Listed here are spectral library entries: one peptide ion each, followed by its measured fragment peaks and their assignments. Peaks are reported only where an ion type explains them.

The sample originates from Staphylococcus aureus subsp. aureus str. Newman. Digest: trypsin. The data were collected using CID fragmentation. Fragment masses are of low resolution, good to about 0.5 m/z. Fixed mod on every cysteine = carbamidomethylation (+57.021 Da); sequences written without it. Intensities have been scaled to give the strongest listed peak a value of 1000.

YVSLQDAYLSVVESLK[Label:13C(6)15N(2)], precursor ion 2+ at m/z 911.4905
332.28, 110 b3-H2O+
355.32, 97 y3+
484.33, 130 y4+
583.42, 278 y5+
591.48, 116 b5+
680.44, 116 y12++
682.48, 172 y6+
706.49, 109 b6+
736.94, 119 y13++
759.52, 85 b7-H2O+
769.54, 959 y7+
777.56, 79 b7+
882.69, 677 y8+
940.59, 92 b8+
1035.64, 83 b9-H2O+
1045.76, 1000 y9+
1053.64, 202 b9+
1116.79, 528 y10+
1231.83, 863 y11+
1359.89, 681 y12+
1473.04, 88 y13+
1559.99, 405 y14+
Match probability: 99%

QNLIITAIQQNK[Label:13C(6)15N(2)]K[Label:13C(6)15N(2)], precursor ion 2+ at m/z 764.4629
338.18, 33 b3-H2O+
339.15, 53 b3-NH3+
356.16, 71 b3+
452.20, 93 b4-NH3+
469.28, 28 b4+
530.41, 25 y9++
533.40, 24 y4+
565.45, 31 b5-NH3+
661.47, 76 y5+
736.43, 59 b7-H2O+
755.66, 1000 p-H2O++
774.63, 57 y6+
845.61, 115 y7+
929.67, 34 y8-NH3+
946.62, 326 y8+
947.70, 28 y8+ M+1
1059.72, 261 y9+
1060.70, 42 y9+ M+1
1172.80, 101 y10+
Match probability: 99%

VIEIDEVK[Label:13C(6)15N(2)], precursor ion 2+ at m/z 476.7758
185.14, 207 a2+
213.11, 169 b2+
342.16, 58 b3+
455.46, 39 b4+
467.60, 153 p-H2O++
498.34, 48 y4+
552.37, 26 b5-H2O+
611.42, 155 y5+
722.46, 22 y6-H2O+
740.49, 1000 y6+
853.58, 44 y7+
Match probability: 99%

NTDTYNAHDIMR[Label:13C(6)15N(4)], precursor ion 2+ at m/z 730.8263
316.19, 102 y2+
414.21, 66 b4-H2O+
429.24, 143 y3+
432.22, 58 b4+
515.20, 71 y8++
544.34, 321 y4+
565.83, 571 y9++
614.61, 134 y10-H2O++
623.38, 474 y10++
664.85, 77 y11-H2O++
674.00, 411 y11++
681.43, 476 y5+
682.45, 83 y5+ M+1
722.09, 1000 p-H2O++
752.52, 350 y6+
763.49, 55 b7-NH3+
780.41, 75 b7+
866.54, 503 y7+
867.57, 55 y7+ M+1
900.51, 56 b8-NH3+
917.48, 117 b8+
1029.49, 362 y8+
1030.62, 63 y8+ M+1
1032.48, 145 b9+
1130.67, 225 y9+
1145.69, 77 b10+
1245.66, 177 y10+
1276.63, 84 b11+
Match probability: 99%